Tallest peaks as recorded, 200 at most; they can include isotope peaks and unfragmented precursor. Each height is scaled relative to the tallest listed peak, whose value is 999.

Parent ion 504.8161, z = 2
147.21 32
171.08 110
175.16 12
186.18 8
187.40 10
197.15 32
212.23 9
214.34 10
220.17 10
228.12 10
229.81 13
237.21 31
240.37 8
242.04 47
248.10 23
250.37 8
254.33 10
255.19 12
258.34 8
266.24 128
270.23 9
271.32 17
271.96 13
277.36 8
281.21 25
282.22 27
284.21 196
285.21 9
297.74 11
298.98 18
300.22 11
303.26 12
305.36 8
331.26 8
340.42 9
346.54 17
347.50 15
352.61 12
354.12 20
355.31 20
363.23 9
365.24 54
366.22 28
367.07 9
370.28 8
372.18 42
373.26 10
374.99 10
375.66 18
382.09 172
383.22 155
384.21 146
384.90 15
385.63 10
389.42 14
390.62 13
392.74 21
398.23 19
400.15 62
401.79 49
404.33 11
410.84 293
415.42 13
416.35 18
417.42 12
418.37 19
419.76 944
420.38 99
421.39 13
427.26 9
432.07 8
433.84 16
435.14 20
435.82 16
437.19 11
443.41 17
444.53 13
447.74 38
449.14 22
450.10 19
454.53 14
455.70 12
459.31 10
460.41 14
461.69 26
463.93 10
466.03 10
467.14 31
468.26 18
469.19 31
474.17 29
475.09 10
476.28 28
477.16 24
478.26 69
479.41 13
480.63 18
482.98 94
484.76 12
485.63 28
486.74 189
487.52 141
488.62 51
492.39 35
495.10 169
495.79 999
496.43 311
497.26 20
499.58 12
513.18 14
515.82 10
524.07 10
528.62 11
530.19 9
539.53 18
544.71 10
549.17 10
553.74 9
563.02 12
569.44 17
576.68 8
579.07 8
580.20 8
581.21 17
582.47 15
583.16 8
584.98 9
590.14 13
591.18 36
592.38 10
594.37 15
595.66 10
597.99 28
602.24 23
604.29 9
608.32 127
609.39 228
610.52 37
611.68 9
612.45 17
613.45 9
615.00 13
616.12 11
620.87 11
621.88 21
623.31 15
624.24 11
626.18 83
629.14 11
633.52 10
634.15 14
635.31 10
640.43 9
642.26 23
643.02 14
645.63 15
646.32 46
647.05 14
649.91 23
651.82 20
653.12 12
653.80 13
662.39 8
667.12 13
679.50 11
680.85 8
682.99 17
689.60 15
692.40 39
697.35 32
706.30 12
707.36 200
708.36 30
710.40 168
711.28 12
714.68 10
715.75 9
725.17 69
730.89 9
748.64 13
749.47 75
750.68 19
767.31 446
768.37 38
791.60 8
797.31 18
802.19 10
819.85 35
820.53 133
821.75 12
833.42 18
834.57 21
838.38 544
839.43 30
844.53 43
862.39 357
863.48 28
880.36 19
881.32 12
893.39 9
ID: GLAGTILVHK
Conf.: confident, 99%
Mods: none | Calculated monoisotopic mass: 1007.6128 Da | Error: +4.8 ppm | Matched intensity: 60% | Backbone bonds with an ion: 7 of 9
Ion assignments: 147.21 is y1, 171.08 is b2, 242.04 is b3, 266.24 is y2-H2O, 281.21 is b4-H2O, 284.21 is y2, 365.24 is y3-H2O, 382.09 is b5-H2O, 400.15 is b5, 410.84 is y8-H2O^2+, 419.76 is y8^2+, 478.26 is y4-H2O, 479.41 is y4-H2O M+1, 495.79 is prec-H2O^2+, 608.32 is b7-H2O, 609.39 is y5, 610.52 is y5 M+1, 626.18 is b7, 692.40 is y6-H2O, 707.36 is b8-H2O, 708.36 is b8-H2O M+1, 710.40 is y6, 711.28 is y6 M+1, 749.47 is y7-H2O, 767.31 is y7, 768.37 is y7 M+1, 820.53 is y8-H2O, 838.38 is y8, 839.43 is y8 M+1, 844.53 is b9-H2O, 862.39 is b9, 863.48 is b9 M+1

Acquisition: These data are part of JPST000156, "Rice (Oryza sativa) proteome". In terms of species, the sample is from Oryza sativa. Recorded for this sample: material: undifferentiated cultured cells; extract: tryptic digest; fraction: IEF fraction 5. Digestion protease: trypsin. Source instrument: LTQ Orbitrap. Fragment m/z values are accurate only to about 0.5.